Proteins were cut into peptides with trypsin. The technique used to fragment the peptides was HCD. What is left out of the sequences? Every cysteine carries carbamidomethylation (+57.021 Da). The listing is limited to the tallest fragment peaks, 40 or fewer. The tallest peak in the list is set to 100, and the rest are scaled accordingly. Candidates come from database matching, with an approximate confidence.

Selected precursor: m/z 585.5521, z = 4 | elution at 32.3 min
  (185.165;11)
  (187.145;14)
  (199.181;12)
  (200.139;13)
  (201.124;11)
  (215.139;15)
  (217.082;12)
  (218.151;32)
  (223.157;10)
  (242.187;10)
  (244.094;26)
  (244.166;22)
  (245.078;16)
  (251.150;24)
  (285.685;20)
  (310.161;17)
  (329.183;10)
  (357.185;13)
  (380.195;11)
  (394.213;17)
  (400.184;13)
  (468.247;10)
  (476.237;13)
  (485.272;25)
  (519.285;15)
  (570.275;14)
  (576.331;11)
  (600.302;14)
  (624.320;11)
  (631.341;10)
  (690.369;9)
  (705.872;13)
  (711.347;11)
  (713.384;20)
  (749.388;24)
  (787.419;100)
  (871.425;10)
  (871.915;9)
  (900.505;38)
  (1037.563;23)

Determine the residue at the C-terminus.
K = lysine.

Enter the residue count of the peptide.
Its length is 20 residues.

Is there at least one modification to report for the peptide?
Nope.

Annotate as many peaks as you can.
mz,ion
218.151,y2
476.237,y4
690.369,y6
787.419,y7
394.213,y7^2+
900.505,y8
1037.563,y9
519.285,y9^2+
705.872,y12^2+
749.388,y13^2+
871.425,y15^2+
242.187,b2
485.272,b4
713.384,b6
200.139,y2-H2O
201.124,y2-NH3
329.183,y3-H2O
631.341,y11-H2O^2+
468.247,b4-NH3
711.347,b12-H2O^2+
187.145,int TI-CO
215.139,int TI
217.082,int ES
223.157,int IH-CO
244.094,int NE
245.078,int DE
251.150,int IH
380.195,int EIH
570.275,int PTIEE

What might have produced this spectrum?
1. LKNEIDESMEIHLPTIEEAK, 99%

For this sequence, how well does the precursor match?
Error in ppm: +2.8 (calculated m/z 585.5504).

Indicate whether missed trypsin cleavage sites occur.
1 in total, after K2.

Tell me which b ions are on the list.
b2, b4 and b6.

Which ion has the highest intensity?
That's y7 at m/z 787.419, in other words the last 7 residues (PTIEEAK), charge 1+.